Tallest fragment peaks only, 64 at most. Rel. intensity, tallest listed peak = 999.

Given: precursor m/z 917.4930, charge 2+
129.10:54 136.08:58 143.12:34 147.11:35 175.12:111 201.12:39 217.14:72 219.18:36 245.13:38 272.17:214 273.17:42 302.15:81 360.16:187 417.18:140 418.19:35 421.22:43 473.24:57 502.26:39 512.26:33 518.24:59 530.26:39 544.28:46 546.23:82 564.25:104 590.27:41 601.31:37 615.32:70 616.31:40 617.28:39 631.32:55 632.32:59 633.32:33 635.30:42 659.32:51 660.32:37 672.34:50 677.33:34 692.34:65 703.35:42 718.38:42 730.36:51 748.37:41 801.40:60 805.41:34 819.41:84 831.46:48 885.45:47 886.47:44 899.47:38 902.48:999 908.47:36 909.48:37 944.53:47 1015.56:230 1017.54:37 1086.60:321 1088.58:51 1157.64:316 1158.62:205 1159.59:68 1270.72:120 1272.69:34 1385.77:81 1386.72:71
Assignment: FGPFDLAAIPIGAYEPR - firm
Precursor error: +13.8 ppm
Backbone bonds with an ion: 12 of 16
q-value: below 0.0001
Protein match: N-acyl-phosphatidylethanolamine-hydrolyzing phospholipase D (NAPEPLD, Q6IQ20)
Location: 298-314
Residues the ladder does not order: F1-P3, A13-E15
What each peak is: y8 = 902.48, y10 = 1086.60, y11 = 1157.64, y9 = 1015.56, y2 = 272.17, int. PFD = 360.16, int. GPFD = 417.18, y12 = 1270.72, y1 = 175.12, b5 = 564.25, b8 = 819.41, b5-H2O = 546.23, b3 = 302.15, y13 = 1385.77, int. PF-CO = 217.14, int. PFDLAA = 615.32, y6 = 692.34, b8-H2O = 801.40, imm. Y = 136.08, int. PFDL = 473.24, int. PIGAYE = 631.32, b6-H2O = 659.32, b7-H2O = 730.36, y8-NH3 = 885.45, int. PFDLA = 544.28, y5 = 635.30, b7 = 748.37, int. PF = 245.13, precursor-H2O 2+ = 908.47, y7 = 805.41, b6 = 677.33

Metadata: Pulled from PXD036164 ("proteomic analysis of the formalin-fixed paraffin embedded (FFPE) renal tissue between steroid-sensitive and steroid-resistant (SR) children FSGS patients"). The sample analysed here came from Homo sapiens. The digestion used trypsin. Measured on Q Exactive HF (HCD).